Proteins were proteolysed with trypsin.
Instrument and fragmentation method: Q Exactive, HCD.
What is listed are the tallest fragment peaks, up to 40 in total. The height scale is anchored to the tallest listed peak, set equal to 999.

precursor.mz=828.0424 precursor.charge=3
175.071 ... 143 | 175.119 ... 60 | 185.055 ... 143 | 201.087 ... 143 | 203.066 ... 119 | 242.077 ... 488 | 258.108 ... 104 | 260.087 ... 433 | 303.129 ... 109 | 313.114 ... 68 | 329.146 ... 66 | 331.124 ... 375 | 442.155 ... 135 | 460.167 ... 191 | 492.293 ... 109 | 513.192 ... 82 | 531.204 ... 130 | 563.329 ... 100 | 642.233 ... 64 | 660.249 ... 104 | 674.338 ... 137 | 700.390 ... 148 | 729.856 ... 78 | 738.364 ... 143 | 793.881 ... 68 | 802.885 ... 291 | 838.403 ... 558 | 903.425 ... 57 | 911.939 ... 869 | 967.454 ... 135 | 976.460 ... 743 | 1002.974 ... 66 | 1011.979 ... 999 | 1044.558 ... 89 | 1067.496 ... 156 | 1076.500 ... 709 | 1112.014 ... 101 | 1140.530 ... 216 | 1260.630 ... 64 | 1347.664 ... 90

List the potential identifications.
DSGAEAEFAEQSSESKEHAGLFR - 0.99

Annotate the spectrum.
mz,ion
1011.979,y_18(2+)
911.939,y_16(2+)
976.460,y_17(2+)
1076.500,y_19(2+)
838.403,y_15(2+)
242.077,b_3-H2O
260.087,b_3
331.124,b_4
802.885,y_14(2+)
1140.530,y_21(2+)
460.167,b_5
1067.496,y_19-H2O(2+)
700.390,y_6
175.071,a_2
201.087,int AE
185.055,b_2-H2O
738.364,y_13(2+)
674.338,y_12(2+)
442.155,b_5-H2O
967.454,y_17-H2O(2+)
531.204,b_6
203.066,b_2
492.293,y_4
303.129,a_4
660.249,b_7
258.108,int EQ
1112.014,y_20(2+)
563.329,y_5
1347.664,y_12
1044.558,y_9
513.192,b_6-H2O
729.856,y_13-NH3(2+)
793.881,y_14-H2O(2+)
313.114,b_4-H2O
329.146,int AEQ
1002.974,y_18-H2O(2+)
642.233,b_7-H2O
1260.630,y_11
175.119,y_1
903.425,y_16-NH3(2+)

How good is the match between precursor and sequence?
Computed m/z 828.0421, giving +0.4 ppm error.

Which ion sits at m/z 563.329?
Peak at m/z 563.329, assigned y_5: the last 5 residues (AGLFR), charge 1+.

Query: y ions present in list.
y1, y4, y5, y6, y9, y11, y12, y13, y14, y15, y16, y17, y18, y19, y20 and y21.

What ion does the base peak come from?
At m/z 1011.979 the ion is y_18(2+), which denotes the last 18 residues (AEFAEQSSESKEHAGLFR), charge 2+.